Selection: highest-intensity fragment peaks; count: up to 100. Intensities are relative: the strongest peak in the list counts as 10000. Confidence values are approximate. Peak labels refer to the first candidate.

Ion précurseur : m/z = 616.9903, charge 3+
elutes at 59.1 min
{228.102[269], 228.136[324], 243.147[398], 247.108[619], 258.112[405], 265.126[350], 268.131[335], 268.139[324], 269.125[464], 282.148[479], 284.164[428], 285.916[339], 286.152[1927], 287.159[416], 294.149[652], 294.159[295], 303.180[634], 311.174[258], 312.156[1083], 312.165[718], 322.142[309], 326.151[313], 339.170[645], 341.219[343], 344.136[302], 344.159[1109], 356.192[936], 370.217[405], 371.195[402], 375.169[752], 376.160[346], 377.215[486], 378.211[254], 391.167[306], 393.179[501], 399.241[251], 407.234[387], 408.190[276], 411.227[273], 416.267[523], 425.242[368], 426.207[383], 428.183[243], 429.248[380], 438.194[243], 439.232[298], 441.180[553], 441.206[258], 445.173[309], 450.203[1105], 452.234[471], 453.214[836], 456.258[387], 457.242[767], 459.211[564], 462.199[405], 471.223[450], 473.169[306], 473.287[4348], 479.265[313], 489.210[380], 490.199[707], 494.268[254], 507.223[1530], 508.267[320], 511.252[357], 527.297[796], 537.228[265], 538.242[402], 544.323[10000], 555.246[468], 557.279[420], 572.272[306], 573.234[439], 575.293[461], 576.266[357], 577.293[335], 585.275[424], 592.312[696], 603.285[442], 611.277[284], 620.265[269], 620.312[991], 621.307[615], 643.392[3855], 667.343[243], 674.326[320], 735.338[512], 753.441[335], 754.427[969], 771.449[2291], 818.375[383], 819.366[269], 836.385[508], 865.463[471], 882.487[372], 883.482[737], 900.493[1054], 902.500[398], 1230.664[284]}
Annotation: 228.136 is internal NI, 247.108 is b2-H2O, 258.112 is internal EQ, 286.152 is y2-NH3, 303.180 is y2, 326.151 is internal TQN-H2O, 341.219 is internal VAGI, 344.159 is internal TQN, 371.195 is internal LEQ, 375.169 is b3-H2O, 376.160 is b3-NH3, 393.179 is b3, 399.241 is y3-NH3, 416.267 is y3, 456.258 is y4-NH3, 457.242 is internal TQNI, 459.211 is internal DTLE, 471.223 is internal QNID, 473.287 is y4, 489.210 is b4-H2O, 490.199 is b4-NH3, 507.223 is b4, 527.297 is y5-NH3, 544.323 is y5, 592.312 is a5, 603.285 is b5-NH3, 620.312 is b5, 643.392 is y6, 735.338 is b6, 754.427 is y7-NH3, 771.449 is y7, 818.375 is b7-H2O, 819.366 is b7-NH3, 836.385 is b7, 882.487 is y8-H2O, 883.482 is y8-NH3, 900.493 is y8
Proposed sequence: YTQNIDTLEQVAGIQR
How sure: 0.99
Mods: none
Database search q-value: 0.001
From protein: NAD-dependent protein deacetylase sirtuin-1 (SIRT1, Q96EB6)
Peptide ends: one end was not made by the enzyme

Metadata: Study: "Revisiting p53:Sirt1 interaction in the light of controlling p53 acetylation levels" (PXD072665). The specimen is from Homo sapiens. The study examines how the deacetylase Sirt1 binds and deacetylates the tumor suppressor p53, using recombinant proteins expressed in E. coli. Acetylated and non-acetylated p53 variants (monomeric, dimeric, tetrameric) were incubated with Sirt1 and analysed by native MS, time-resolved deacetylation LC-MS and DSBU cross-linking MS. Conditions of this sample: material: recombinant Sirt1; treatment: DSBU cross-linking; extract: AspN and trypsin digest. The protease used was trypsin.